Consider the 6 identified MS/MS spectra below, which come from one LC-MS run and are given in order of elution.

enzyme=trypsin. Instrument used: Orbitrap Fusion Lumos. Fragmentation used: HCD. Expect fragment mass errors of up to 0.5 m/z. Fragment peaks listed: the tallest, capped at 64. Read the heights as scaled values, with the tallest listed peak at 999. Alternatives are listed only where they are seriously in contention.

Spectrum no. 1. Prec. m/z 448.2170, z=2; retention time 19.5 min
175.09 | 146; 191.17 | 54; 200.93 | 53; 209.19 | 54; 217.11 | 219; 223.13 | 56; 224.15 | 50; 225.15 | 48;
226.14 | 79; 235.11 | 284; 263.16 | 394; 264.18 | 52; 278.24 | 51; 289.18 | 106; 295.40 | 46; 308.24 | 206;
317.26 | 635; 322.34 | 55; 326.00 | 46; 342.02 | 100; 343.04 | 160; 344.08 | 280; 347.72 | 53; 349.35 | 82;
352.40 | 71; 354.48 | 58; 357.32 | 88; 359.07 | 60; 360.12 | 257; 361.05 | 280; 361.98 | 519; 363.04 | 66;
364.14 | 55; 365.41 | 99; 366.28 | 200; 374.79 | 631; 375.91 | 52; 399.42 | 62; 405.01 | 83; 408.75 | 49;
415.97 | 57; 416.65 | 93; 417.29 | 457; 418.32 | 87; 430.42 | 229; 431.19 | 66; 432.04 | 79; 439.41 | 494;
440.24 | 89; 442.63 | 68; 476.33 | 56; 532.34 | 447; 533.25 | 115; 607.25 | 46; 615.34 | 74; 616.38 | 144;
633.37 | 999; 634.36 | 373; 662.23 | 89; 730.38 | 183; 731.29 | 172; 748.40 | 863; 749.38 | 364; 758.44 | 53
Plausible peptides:
  FDTDKNR, firm, 99%
Elemental formula: C37H58N12O14
Calculated mass: 894.4195 Da
Intensity explained: 59%
Bonds covered: 6 of 6
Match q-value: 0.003
Identified fragments: 175.09 [y1], 235.11 [a2], 263.16 [b2], 289.18 [y2], 317.26 [y5++], 364.14 [b3], 374.79 [y6++], 417.29 [y3], 418.32 [y3 13C], 439.41 [prec-H2O++], 532.34 [y4], 533.25 [y4 13C], 607.25 [b5], 615.34 [y5-H2O], 616.38 [y5-NH3], 633.37 [y5], 634.36 [y5 13C], 730.38 [y6-H2O], 748.40 [y6], 749.38 [y6 13C]

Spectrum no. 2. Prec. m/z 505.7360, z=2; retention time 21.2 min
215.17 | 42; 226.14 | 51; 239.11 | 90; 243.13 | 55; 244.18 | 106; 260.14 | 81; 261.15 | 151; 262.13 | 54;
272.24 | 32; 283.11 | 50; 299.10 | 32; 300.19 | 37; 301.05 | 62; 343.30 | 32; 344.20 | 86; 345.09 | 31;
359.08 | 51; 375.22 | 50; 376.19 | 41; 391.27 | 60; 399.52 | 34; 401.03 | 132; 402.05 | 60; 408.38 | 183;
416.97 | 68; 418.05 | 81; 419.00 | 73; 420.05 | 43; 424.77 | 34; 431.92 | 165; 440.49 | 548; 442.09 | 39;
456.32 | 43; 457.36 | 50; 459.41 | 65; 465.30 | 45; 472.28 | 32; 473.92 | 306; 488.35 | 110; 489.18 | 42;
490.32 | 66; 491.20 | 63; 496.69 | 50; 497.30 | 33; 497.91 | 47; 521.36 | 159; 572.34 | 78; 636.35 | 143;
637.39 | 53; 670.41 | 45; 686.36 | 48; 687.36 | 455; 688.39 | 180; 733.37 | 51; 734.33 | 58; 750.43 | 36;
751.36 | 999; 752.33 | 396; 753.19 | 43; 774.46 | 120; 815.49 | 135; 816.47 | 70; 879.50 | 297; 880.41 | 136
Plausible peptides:
  MKDDLM[Oxidation]NK, firm, 99%
Elemental formula: C40H71N11O15S2
Calculated mass: 1009.4573 Da
Intensity explained: 50%
Bonds covered: 6 of 7
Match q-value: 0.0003
Identified fragments: 244.18 [y2-NH3], 260.14 [b2], 261.15 [y2], 375.22 [b3], 391.27 [y3-NH3], 408.38 [y3], 440.49 [y7++], 472.28 [b4-H2O], 490.32 [b4], 521.36 [y4], 636.35 [y5], 637.39 [y5 13C], 734.33 [y6-NH3], 750.43 [b6], 751.36 [y6], 752.33 [y6 13C], 879.50 [y7], 880.41 [y7 13C]

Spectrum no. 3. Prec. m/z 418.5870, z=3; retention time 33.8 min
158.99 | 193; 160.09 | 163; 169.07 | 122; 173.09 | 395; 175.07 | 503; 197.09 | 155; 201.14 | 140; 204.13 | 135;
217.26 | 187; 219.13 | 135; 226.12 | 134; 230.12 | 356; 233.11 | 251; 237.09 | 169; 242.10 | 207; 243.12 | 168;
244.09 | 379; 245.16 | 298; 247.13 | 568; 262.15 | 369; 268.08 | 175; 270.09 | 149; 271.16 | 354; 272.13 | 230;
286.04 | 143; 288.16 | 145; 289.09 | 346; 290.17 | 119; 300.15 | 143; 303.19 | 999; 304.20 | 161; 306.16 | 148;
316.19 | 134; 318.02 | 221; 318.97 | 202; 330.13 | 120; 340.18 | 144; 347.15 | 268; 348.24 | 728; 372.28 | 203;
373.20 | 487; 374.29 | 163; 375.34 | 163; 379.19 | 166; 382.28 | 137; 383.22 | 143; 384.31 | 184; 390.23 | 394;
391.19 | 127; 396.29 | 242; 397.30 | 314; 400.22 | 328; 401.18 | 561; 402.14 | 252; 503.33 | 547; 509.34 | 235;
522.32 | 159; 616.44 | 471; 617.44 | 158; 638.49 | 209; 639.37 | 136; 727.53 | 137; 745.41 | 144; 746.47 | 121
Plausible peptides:
  KLPGIEILQDK, firm, 99%
Elemental formula: C57H100N14O17
Calculated mass: 1252.7391 Da
Intensity explained: 21%
Bonds covered: 6 of 10
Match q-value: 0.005
Identified fragments: 262.15 [y2], 373.20 [y6++], 390.23 [y3], 391.19 [y3 13C], 396.29 [b4], 503.33 [y4], 509.34 [b5], 616.44 [y5], 617.44 [y5 13C], 638.49 [b6], 745.41 [y6]

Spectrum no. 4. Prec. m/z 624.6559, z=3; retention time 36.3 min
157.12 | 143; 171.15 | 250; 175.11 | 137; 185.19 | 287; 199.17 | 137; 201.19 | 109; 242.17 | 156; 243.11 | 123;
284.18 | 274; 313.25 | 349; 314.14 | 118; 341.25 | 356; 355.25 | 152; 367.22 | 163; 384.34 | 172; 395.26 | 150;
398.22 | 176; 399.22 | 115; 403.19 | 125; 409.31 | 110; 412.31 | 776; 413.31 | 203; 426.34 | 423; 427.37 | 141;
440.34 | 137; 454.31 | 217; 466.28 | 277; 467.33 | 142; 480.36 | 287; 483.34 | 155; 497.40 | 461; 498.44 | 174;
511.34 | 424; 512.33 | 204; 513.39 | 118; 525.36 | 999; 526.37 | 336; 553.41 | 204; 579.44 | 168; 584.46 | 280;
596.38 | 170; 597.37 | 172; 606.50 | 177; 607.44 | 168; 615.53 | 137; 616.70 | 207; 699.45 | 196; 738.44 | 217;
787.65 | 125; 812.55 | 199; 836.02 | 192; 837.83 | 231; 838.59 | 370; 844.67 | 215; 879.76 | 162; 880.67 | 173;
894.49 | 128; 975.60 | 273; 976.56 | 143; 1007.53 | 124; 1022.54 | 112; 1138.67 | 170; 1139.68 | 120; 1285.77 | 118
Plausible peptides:
  IADSEAFYYLDAPLKR, firm, 99%
Elemental formula: C87H130N20O26
Calculated mass: 1870.9465 Da
Intensity explained: 24%
Bonds covered: 9 of 15
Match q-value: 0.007
Identified fragments: 157.12 [a2 or y1-H2O], 175.11 [y1], 185.19 [b2], 440.34 [b8-H2O++], 525.36 [y13+++], 584.46 [y5], 699.45 [y6], 812.55 [y7], 844.67 [y14++], 975.60 [y8], 976.56 [y8 13C], 1138.67 [y9], 1139.68 [y9 13C], 1285.77 [y10]

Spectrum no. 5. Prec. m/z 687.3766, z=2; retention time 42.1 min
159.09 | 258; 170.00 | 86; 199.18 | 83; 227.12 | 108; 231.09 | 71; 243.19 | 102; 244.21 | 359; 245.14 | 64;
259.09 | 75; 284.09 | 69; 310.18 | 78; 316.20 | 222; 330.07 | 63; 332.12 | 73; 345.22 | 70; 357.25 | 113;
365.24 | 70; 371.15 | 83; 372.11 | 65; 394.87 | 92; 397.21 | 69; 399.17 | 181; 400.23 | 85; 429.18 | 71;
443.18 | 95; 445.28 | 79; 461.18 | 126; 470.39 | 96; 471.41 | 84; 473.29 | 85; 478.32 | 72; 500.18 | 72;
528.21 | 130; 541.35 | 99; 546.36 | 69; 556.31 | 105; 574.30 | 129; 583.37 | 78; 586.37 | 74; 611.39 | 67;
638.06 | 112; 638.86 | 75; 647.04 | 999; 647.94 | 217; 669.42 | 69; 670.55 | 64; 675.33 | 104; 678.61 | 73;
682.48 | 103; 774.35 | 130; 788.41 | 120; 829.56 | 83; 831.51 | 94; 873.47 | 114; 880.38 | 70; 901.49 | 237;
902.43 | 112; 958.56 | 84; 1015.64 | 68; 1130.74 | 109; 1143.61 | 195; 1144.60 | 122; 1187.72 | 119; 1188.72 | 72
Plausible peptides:
  WGGDEFVILLPK, firm, 99%
Elemental formula: C67H100N14O17
Calculated mass: 1372.7391 Da
Intensity explained: 21%
Bonds covered: 8 of 11
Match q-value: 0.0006
Identified fragments: 227.12 [y2-NH3 or b2-NH3], 244.21 [y2 or b2], 357.25 [y3], 399.17 [b4-NH3], 470.39 [y4], 583.37 [y5], 678.61 [prec-H2O++], 682.48 [y6], 829.56 [y7], 958.56 [y8], 1130.74 [y10], 1187.72 [y11], 1188.72 [y11 13C]

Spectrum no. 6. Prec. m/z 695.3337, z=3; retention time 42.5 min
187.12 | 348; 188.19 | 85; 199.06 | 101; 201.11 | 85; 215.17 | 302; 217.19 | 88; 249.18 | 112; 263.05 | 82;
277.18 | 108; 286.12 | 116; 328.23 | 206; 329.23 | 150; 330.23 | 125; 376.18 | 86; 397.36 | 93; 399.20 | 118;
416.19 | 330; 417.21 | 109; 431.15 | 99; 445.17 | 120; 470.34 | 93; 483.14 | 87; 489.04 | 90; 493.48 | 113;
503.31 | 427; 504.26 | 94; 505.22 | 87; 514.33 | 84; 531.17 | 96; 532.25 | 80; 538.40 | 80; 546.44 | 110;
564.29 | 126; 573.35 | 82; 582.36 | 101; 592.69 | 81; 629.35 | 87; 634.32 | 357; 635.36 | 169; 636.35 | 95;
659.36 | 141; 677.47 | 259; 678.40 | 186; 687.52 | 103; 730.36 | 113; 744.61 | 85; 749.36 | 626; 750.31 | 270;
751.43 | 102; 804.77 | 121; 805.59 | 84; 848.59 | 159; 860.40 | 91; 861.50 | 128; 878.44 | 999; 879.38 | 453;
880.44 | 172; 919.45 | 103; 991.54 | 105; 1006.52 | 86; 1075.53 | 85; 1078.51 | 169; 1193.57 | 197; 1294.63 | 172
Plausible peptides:
  TLIFDSLTDSLEDMSSGPR, firm, 99%
Elemental formula: C88H142N22O34S
Calculated mass: 2082.9780 Da
Intensity explained: 61%
Bonds covered: 13 of 18
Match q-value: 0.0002
Identified fragments: 187.12 [a2], 215.17 [b2], 328.23 [b3], 329.23 [y3], 399.20 [y4-NH3], 416.19 [y4], 417.21 [y4 13C], 503.31 [y5], 504.26 [y5 13C], 538.40 [b10-H2O++], 634.32 [y6], 635.36 [y6 13C], 659.36 [b6-H2O or b12-H2O++], 677.47 [b6], 749.36 [y7], 750.31 [y7 13C], 860.40 [y8-H2O], 878.44 [y8], 879.38 [y8 13C], 991.54 [y9], 1006.52 [b9], 1075.53 [b10-H2O], 1078.51 [y10], 1193.57 [y11], 1294.63 [y12]